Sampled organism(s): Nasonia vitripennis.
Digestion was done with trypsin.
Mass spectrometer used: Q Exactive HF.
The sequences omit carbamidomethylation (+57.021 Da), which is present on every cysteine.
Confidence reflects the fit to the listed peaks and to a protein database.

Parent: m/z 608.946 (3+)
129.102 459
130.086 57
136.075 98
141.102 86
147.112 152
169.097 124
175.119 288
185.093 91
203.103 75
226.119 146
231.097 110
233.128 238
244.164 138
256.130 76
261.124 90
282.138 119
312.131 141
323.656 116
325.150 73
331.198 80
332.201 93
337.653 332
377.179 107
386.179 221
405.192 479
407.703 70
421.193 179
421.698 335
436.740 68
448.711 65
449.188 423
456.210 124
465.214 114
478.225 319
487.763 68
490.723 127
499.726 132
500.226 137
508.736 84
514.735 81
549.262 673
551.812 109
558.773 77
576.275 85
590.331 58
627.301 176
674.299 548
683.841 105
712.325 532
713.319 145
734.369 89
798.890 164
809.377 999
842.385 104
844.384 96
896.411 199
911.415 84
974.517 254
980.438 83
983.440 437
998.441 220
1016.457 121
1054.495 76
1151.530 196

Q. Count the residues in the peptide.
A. 17 amino acid residues.

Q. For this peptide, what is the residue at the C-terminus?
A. R (arginine).

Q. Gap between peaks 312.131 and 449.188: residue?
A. Spacing 137.057 -> histidine (H), residue mass 137.059.

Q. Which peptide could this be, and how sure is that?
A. SSHHPQPASSPYATSDR, 0.99

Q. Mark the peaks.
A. 175.119 -> y1 +R | 377.179 -> y3 +SD | 478.225 -> y4 +T | 549.262 -> y5 +A | 712.325 -> y6 +Y | 809.377 -> y7 +P | 405.192 -> y7²⁺ | 896.411 -> y8 +S | 448.711 -> y8²⁺ | 983.440 -> y9 +S | 1151.530 -> y11 +PA | 576.275 -> y11²⁺ | 312.131 -> b3 +SSH | 449.188 -> b4 +H | 674.299 -> b6 +PQ | 337.653 -> b6²⁺ | 386.179 -> b7²⁺ +P | 842.385 -> b8 +A | 421.698 -> b8²⁺ | 465.214 -> b9²⁺ +S | 1016.457 -> b10 +S | 508.736 -> b10²⁺ | 911.415 -> b9-H2O | 456.210 -> b9-H2O²⁺ | 998.441 -> b10-H2O | 499.726 -> b10-H2O²⁺ | 421.193 -> a4 | 141.102 -> PA-CO internal | 169.097 -> PA internal | 185.093 -> SP internal | 226.119 -> PQ internal | 233.128 -> PY-CO internal | 256.130 -> PAS internal | 261.124 -> PY internal | 136.075 -> imm(Y) | 500.226 -> b10-H2O²⁺+i

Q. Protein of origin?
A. Cationic amino acid transporter C-terminal domain-containing protein (A0A7M7G875), residues 739 to 755.